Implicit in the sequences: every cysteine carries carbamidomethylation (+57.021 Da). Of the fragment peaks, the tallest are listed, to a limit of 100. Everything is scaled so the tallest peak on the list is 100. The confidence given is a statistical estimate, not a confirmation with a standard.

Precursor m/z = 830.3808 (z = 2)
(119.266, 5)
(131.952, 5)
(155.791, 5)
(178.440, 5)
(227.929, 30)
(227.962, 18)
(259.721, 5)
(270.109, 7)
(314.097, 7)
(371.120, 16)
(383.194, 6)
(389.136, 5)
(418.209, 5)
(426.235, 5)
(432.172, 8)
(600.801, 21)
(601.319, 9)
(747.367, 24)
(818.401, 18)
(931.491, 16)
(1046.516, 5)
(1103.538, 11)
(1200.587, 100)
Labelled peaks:
  418.209 y(3)
  747.367 y(6)
  818.401 y(7)
  931.491 y(8)
  1046.516 y(9)
  1103.538 y(10)
  1200.587 y(11)
  600.801 y(11)^2
  389.136 b(4)
  314.097 b(3)-H2O
  371.120 b(4)-H2O
  270.109 int(PGD)
  383.194 int(PGDL)
Hits:
* ESDGAPGDLASLENER	near certain, 99%
Mods: none
Elemental formula: C66H106N20O30
Mass error: +5.2 ppm
Matched intensity: 72%
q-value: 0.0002
Neutral mass: 1658.747 Da
Order not fixed by the main ion series: E1-G4, S11-E13, N14-R16

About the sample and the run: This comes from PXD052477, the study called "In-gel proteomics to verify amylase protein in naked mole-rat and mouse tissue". Species listed for the study: Mus musculus and Heterocephalus glaber. The study asks how naked mole-rat hearts handle glycogen under anoxia and whether amylase protein is present in naked mole-rat and mouse organs. Heart, liver and brain homogenates from both species were separated by SDS-PAGE, and bands in the expected amylase size ranges were excised and analysed by proteomics to verify amylase. Recorded for this sample: extract: in-gel tryptic digest. Proteins were digested with trypsin. Tandem mass spectra were obtained on Orbitrap Exploris 480 by means of HCD fragmentation.